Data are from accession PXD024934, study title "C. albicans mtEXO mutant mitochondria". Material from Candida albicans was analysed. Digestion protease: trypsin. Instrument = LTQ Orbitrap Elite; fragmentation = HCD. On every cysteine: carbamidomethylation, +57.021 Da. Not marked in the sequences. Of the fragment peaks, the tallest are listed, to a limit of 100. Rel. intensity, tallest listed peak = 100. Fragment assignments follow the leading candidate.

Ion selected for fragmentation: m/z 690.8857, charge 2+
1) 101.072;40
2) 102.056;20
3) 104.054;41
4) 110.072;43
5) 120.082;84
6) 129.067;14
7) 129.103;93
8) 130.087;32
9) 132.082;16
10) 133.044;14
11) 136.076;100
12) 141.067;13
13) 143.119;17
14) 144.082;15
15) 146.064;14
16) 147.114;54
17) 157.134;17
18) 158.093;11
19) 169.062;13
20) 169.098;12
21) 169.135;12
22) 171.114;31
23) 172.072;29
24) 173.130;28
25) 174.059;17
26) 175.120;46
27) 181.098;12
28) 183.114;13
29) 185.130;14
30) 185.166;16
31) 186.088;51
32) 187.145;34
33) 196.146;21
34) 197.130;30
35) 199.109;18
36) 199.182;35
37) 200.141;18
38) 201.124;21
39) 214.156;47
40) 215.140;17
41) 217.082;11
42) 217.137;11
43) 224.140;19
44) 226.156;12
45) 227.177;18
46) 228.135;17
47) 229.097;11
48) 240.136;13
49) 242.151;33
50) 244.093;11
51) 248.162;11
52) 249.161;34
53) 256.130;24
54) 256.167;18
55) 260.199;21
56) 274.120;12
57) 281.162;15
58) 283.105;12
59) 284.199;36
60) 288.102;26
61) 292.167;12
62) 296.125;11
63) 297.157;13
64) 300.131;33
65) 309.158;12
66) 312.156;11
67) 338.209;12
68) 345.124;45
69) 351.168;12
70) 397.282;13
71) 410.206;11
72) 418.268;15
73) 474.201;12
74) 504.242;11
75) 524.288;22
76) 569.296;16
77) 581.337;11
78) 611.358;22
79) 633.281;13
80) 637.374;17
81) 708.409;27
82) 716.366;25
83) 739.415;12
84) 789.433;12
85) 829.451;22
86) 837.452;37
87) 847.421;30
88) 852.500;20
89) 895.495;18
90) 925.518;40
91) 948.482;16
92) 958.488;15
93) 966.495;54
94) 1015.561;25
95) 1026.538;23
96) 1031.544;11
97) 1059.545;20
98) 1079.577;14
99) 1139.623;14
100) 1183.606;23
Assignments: {"y1+ +K": 147.114, "y2+ +I": 260.199, "y4+ +GT": 418.268, "y5+ +Y": 581.337, "y8+ +SNL": 895.495, "y9+ +M": 1026.538, "y10+ +I": 1139.623, "b2+ +QL": 242.151, "y1-H2O+": 129.103, "y1-NH3+": 130.087, "b2-H2O+": 224.140, "b3-NH3+": 338.209, "a1+": 101.072, "a2+": 214.156, "immonium M": 104.054, "immonium Y": 136.076}
Possible sequences:
1. QLIMSNLYGTIK (prob. 99%)
Mods: none
Elemental formula: C62H105N15O18S
Calculated monoisotopic mass: 1379.7483 Da
Precursor error: +6.2 ppm
Explained intensity: 25%
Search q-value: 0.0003
Protein match: PUM-HD domain-containing protein (CAALFM_C205160CA, A0A1D8PHC4)
Protein's organism: Candida albicans
Neutral mass: 1379.757 Da
Further peaks fit a co-eluting peptide: ANNLEEAITTFR, charge 2, m/z 689.86; its peaks: y1+ 175.120, b2+ 186.088, b3+ 300.131, y4+ 524.288, y5+ 637.374, y6+ 708.409, y7+ 837.452, y8+ 966.495, y9+ 1079.577